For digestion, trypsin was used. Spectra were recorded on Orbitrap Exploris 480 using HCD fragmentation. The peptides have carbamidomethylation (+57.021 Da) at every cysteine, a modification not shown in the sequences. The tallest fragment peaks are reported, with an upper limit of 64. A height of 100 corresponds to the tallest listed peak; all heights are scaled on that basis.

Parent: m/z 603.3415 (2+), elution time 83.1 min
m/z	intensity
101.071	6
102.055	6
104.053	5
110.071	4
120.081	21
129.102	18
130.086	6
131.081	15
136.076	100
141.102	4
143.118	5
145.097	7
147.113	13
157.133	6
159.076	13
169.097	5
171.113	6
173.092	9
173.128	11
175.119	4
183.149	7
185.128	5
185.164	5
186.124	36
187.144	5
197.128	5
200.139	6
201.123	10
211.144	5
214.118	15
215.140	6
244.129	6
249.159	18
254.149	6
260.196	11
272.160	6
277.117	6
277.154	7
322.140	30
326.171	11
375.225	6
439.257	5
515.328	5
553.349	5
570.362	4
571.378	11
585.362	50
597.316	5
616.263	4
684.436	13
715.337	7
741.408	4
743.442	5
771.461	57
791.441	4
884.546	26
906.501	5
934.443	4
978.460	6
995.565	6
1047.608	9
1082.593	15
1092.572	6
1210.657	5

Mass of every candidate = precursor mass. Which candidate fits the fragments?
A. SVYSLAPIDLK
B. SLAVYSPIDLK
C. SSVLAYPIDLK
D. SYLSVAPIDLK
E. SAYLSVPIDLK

E fits best. Counting the matched b and y ions gives 4 for A, 6 for B, 4 for C, 4 for D and 9 for E.

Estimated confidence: high
Fragment annotation:
147.11	y1
260.20	y2
375.23	y3
585.36	y5
771.46	y7
884.55	y8
1047.61	y9
159.08	b2
322.14	b3
129.10	y1-18
130.09	y1-17
131.08	a2
173.13	int. LS-28
183.15	int. PI-28
197.13	int. VP
201.12	int. LS
211.14	int. PI
249.16	int. YL-28
277.15	int. YL
326.17	int. PID
439.26	int. PIDL
136.08	Y immonium
Likely interfering peptide: NVISALQSGGNTLHGVLK [z=3] - b2 214.12, y5 553.35, y10 995.57, y11 1082.59, y12 1210.66